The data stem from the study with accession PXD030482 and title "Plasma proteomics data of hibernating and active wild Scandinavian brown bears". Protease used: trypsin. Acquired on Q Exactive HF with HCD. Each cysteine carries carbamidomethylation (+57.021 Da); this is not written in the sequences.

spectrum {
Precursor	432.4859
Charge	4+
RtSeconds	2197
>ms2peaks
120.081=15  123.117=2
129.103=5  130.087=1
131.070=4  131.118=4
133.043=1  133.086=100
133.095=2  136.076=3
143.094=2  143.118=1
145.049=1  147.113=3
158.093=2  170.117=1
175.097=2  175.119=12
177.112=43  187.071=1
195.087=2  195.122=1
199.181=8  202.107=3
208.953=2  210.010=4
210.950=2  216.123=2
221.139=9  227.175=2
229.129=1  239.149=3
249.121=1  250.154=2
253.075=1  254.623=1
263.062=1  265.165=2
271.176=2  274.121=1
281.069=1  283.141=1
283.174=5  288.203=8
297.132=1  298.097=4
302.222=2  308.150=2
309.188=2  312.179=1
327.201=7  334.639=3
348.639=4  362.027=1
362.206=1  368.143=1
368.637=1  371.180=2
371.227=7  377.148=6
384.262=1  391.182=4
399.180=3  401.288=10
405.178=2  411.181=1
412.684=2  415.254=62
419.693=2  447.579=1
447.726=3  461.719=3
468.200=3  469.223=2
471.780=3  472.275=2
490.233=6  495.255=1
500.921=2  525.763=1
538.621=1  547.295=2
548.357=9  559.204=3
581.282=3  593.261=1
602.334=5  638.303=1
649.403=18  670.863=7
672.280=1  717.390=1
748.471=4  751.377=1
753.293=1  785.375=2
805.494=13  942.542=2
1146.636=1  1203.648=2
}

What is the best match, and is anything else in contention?
* LLCHGGFHGVTFLLR - very strong, 99%

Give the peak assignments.
mz,ion
120.081,immonium F
133.043,immonium C(cam)
158.093,y(1)-NH3
175.119,y(1)
199.181,a(2)
227.175,b(2)
271.176,y(2)-NH3
288.203,y(2)
308.150,b(8)³⁺
362.206,int. TFL
384.262,y(3)-NH3
399.180,int. HGGF
401.288,y(3)
411.181,int. LCH
447.579,y(12)³⁺
461.719,b(8)²⁺
468.200,int. LCHG
471.780,y(8)²⁺
490.233,b(9)²⁺
500.921,y(13)³⁺
538.621,y(14)³⁺
548.357,y(4)
581.282,b(5)
602.334,y(11)²⁺
638.303,b(6)
649.403,y(5)
670.863,y(12)²⁺
748.471,y(6)
785.375,b(7)
805.494,y(7)
942.542,y(8)
1146.636,y(10)
1203.648,y(11)

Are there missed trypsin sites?
No, none.

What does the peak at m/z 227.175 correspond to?
The ion b(2) accounts for m/z 227.175: the first 2 residues (LL), charge 1+.

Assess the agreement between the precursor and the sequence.
The m/z should be 432.4857 in theory, so the error is +0.5 ppm.